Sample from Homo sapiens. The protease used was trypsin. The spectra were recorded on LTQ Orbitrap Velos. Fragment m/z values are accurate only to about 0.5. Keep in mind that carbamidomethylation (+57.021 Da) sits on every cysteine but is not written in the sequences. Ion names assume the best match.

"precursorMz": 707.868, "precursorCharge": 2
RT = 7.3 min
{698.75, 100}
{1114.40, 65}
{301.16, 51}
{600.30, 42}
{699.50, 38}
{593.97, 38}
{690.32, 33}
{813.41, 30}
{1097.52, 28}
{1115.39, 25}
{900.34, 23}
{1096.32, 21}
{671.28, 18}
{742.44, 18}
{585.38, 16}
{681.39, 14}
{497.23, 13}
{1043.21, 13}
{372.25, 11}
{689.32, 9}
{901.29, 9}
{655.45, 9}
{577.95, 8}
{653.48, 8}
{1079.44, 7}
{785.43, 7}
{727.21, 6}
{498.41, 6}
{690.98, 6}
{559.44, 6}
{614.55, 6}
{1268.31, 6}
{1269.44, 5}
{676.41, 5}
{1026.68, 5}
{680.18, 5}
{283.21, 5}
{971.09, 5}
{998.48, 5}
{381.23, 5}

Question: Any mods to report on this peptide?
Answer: No, there is none to report.

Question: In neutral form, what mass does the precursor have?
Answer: 1413.721 Da, i.e. (m/z − 1.00728) × 2.

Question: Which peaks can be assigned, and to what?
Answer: {"698.75": "precursor-18^2+", "1114.40": "b12", "301.16": "y3", "593.97": "y13^2+", "813.41": "y9", "1097.52": "b12-17", "1115.39": "b12 13C", "900.34": "y10", "1096.32": "b12-18", "671.28": "y7", "742.44": "y8", "497.23": "b5-18", "1043.21": "b11", "372.25": "y4", "901.29": "y10 13C", "727.21": "b8-17", "283.21": "y3-18"}

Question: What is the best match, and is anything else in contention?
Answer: EVTNASAAGNKAPGK
Probability: 99%
Alternative assignments: none found